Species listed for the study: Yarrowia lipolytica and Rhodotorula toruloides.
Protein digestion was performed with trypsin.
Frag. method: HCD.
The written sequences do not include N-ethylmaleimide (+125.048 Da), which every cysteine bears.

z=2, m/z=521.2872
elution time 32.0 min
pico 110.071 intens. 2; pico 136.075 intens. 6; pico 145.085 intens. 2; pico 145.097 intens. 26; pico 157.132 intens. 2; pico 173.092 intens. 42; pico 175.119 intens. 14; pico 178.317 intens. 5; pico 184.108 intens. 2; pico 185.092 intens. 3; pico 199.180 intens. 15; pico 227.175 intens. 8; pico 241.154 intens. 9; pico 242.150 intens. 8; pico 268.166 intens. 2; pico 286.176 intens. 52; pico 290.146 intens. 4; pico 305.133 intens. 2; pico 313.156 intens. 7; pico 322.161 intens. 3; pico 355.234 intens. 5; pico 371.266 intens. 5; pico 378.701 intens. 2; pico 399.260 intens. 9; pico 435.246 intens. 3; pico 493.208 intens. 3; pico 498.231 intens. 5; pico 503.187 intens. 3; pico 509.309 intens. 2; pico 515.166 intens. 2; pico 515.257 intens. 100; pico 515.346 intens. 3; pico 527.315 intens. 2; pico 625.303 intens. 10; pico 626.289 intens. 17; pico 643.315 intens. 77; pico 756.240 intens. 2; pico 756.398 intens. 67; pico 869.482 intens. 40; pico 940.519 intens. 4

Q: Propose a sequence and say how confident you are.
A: TALIQPQDR
Match confidence: 99%
Lower-ranked matches: -

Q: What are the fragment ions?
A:
  145.097 a2
  173.092 b2
  175.119 y1
  199.180 int(LI-CO)
  227.175 int(LI)
  242.150 int(IQ)
  268.166 b3-H2O
  286.176 b3
  290.146 y2
  313.156 y5-H2O²⁺
  322.161 y5²⁺
  355.234 int(LIQ)
  371.266 a4
  378.701 y6²⁺
  399.260 b4
  435.246 y7²⁺
  498.231 y4-NH3
  509.309 b5-H2O
  515.257 y4
  527.315 b5
  625.303 y5-H2O
  626.289 y5-NH3
  643.315 y5
  756.398 y6
  869.482 y7
  940.519 y8